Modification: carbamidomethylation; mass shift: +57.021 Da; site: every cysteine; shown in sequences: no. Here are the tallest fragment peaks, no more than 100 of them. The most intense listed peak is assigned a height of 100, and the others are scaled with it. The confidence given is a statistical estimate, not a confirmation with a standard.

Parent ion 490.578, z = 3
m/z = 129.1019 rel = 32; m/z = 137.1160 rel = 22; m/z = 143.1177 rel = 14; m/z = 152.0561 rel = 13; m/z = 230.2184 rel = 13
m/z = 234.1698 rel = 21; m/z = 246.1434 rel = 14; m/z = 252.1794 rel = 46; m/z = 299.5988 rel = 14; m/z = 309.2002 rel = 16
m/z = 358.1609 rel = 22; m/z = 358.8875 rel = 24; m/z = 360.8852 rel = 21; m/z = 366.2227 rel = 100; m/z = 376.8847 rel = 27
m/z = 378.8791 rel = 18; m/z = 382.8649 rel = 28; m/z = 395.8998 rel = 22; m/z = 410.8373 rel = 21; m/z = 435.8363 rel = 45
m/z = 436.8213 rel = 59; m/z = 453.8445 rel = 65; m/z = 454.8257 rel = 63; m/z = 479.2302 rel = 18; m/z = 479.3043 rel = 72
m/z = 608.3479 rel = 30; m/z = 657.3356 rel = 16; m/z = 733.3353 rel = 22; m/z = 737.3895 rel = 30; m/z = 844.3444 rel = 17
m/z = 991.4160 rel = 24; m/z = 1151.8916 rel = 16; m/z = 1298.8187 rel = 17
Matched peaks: 252.18 [y2], 309.20 [y3], 366.22 [y4], 479.30 [y5], 608.35 [y6], 737.39 [y7], 137.12 [b2++], 733.34 [b6], 991.42 [b8], 234.17 [y2-H2O], 358.16 [b6-H2O++]
Assignment: K[Label:13C(6)15N(2)]K[Label:13C(6)15N(2)]DDDDEEIGGPK[Label:13C(6)15N(2)]
Posterior probability: 0.99
Modified residues: a heavy SILAC label on K1, a heavy SILAC label on K2 and a heavy SILAC label on K13
Elemental formula: C41[13C]18H96N10[15N]6O26
Theoretical neutral mass: 1468.7108 Da
Backbone bonds with an ion: 7 of 12
Taxon: Homo sapiens
Residues the ladder does not order: P12-K13

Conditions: Material from Homo sapiens was analysed. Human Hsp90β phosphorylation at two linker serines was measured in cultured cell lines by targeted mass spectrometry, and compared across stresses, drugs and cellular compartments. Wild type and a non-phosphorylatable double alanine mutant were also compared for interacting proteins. The spectra were recorded on Orbitrap Fusion.